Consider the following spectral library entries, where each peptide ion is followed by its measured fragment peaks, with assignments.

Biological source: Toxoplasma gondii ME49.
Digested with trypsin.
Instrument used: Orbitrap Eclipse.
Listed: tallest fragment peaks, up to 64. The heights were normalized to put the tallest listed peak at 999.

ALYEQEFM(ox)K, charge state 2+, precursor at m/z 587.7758
84.080 92 imm(K-17)
86.096 350 imm(L/I)
110.071 169
120.081 109 imm(F)
129.102 168 y1-18
130.086 81 y1-17
136.075 959 imm(Y)
147.112 109 y1
157.133 999 a2
159.075 61
171.114 72
175.120 117
185.128 304 b2
214.086 61
230.086 53
230.113 60 int EQ-28
242.151 122
249.160 114 int LY-28
252.108 58
258.108 62 int EQ
265.119 243 int YE-28
277.157 62 int LY
293.114 229 int YE
294.148 150 y2
295.111 58 int FM(ox)
303.172 64
377.218 86 y3-64
441.219 176 y3
495.718 55 y7^2
506.260 127 y4-64
532.826 63
550.215 103 int YEQE
570.262 128 y4
603.330 103
617.297 156
634.317 108 y5-64
650.363 80
673.873 72
676.342 79
677.342 102
680.309 112 y5-18
681.293 236 y5-17
698.319 379 y5
763.363 254 y6-64
780.310 65
789.429 87
790.435 123
809.349 147 y6-18
818.355 68
827.364 556 y6
830.458 87
861.461 178
862.472 190
915.463 66
926.428 696 y7-64
928.472 247
931.507 74
932.501 148
933.512 192
940.426 96
980.514 72
990.423 789 y7
1016.525 86
1037.529 155
How sure: 0.99

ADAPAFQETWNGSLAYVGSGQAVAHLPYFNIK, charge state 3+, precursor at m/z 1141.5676
120.081 110 imm(F)
136.075 210 imm(Y)
141.102 129 int AP-28
147.112 96 y1
148.897 109
159.092 87 imm(W)
169.097 281 int AP
240.134 94 int APA
244.165 93
249.160 95
258.109 145 b3
276.134 91 int FQ
284.125 89 int DAP
312.123 94
316.167 115 int PAF
331.209 105
333.192 86
337.151 91 b4-18
355.163 189 b4
374.241 114 y3
408.190 98 b5-18
426.199 172 b5
444.226 194 int PAFQ
456.226 103
521.307 124 y4
522.236 145 int PYFN
573.269 277 b6
635.319 122 int PYFNI
674.316 105 int PAFQET
781.427 999 y6
801.426 174 y15^2
821.428 160
850.965 132 y16^2
894.510 290 y7
932.998 96
968.001 94 y18^2
1031.568 228 y8
1056.207 211
1083.556 104
1096.586 155 y21^2
1097.075 164
1102.597 343 y9
1153.602 179 y22^2
1201.677 150 y10
1217.589 108
1246.637 125 y23^2
1272.710 170 y11
1297.158 141 y24^2
1346.635 123
1349.379 141
1361.675 124 y25^2
1416.755 129
1417.220 107 y26-17^2
1420.185 114
1425.727 112 y26^2
1430.429 218
1457.782 133 y13
1499.743 116
1526.774 94
1583.808 102 y15-18
1601.847 512 y15
1700.912 209 y16
1863.957 162 y17
1936.059 98
How sure: 0.99

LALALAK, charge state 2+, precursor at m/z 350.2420
70.065 38
72.080 35
84.080 84 imm(K-17)
86.096 999 imm(L/I)
104.052 16
110.071 44
120.080 45
129.102 117 y1-18
130.086 59 y1-17
136.075 60
143.118 32
147.113 126 y1
157.133 317 a2
175.119 31
181.522 20
185.128 339 b2
200.139 47 y2-18
207.112 12
211.144 19
218.150 216 y2
253.192 23
256.165 203 int ALA
286.103 11
298.213 87 b3
324.229 12
327.203 41
331.234 117 y3
332.209 12
341.256 32 a4
369.250 59 b4
395.266 11
402.272 108 y4
508.301 23
515.356 107 y5
586.392 119 y6
How sure: 0.90
Other candidates: LAIALAK - 0.05

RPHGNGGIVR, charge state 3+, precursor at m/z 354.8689
84.044 153
84.080 376
86.096 677 imm(L/I)
87.055 103 imm(N)
95.060 122
101.071 138
102.055 154
110.071 999 imm(H)
112.087 155 imm(R-17)
115.086 160
116.070 96
127.050 86
128.107 86
129.102 670
130.086 169
136.075 169
142.098 130
143.118 146
144.594 114
147.113 168
157.108 78 y1-18
157.585 108
158.092 143 y1-17
172.071 86 int GN
173.110 196
173.128 470
174.119 876
175.119 787 y1
182.116 270
183.113 291
187.108 800 b3-18^2
194.129 98
195.113 353
196.113 479 b3^2
201.123 244
210.627 111
224.625 195 b4^2
228.135 77 int GGI
237.135 111 b2-17
240.135 94
241.093 83
253.177 140
254.161 879 b2
257.161 287 y2-17
259.135 167
269.088 152
274.187 547 y2
281.647 124 b5^2
310.157 120 b6^2
330.203 78
346.208 93
370.255 96
373.210 151 b3-18
387.272 237 y3
405.224 95 y8^2
444.293 259 y4
448.243 134 b4
501.315 519 y5
598.331 104 y6-17
615.358 230 y6
634.306 129
655.353 334 y7-17
672.376 424 y7
676.330 107 b7
How sure: 0.99

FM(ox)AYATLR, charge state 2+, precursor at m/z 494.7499
84.044 13
84.080 34
86.096 110 imm(L/I)
110.072 15
120.081 359 imm(F)
129.102 16
136.076 39 imm(Y)
143.118 12
147.113 12
157.133 13
158.092 20 y1-17
175.119 85 y1
183.076 12
185.129 13
187.144 12 int TL-28
191.085 16 int M(ox)A-28
199.107 14
203.118 67
214.086 754
215.140 16 int TL
219.079 18 int M(ox)A
231.113 117 b2-64
235.108 18 int AY
271.177 24 y2-17
274.155 17
278.084 19
288.203 19 y2
295.111 121 b2
302.151 30 b3-64
352.691 21
366.148 63 b3
372.224 23 y3-17
382.148 10
389.217 54 y7-64^2
407.193 14 int AYAT
421.215 20 y7^2
443.261 15 y4-17
460.289 171 y4
462.751 125 precursor-64^2
606.327 16 y5-17
618.310 10
623.351 313 y5
637.299 10 b6-64
650.355 17
675.361 16
676.377 19 y6-18
677.356 18 y6-17
694.388 999 y6
704.370 44
705.344 44
777.426 115 y7-64
818.428 20
841.423 71 y7
875.448 58
How sure: 0.99

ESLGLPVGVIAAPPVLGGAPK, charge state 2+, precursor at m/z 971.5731
110.071 63
120.081 84
129.102 60 y1-18
136.075 58
148.888 54
148.909 114
169.133 133
171.112 60
183.150 69
187.143 134
197.129 81
201.123 60
211.143 50
215.139 138
217.082 47 b2
218.582 48
226.155 57 y2-18
229.118 44
230.698 53
244.166 116 y2
254.150 147 int PVG
294.183 73 int PPV
312.156 95 b3-18
325.223 114
353.220 245 int PVGV
369.178 190 b4-18
387.189 86 b4
438.316 59
441.237 57
466.305 164 int PVGVI
472.277 148
482.266 98 b5-18
495.294 64 int PVLGGA
535.721 56
537.347 96
542.330 65 y6
580.383 55
592.347 190
608.375 88
734.420 61
738.449 63 y8
835.505 999 y9
906.541 245 y10
909.316 70
977.580 292 y11
1090.662 265 y12
1091.668 370
1246.753 195 y14
1247.760 291 y14 isotope
1263.550 88
1293.675 194
1294.195 100
1325.674 65
1442.870 261 y16
1443.877 916
1459.666 323
How sure: 0.99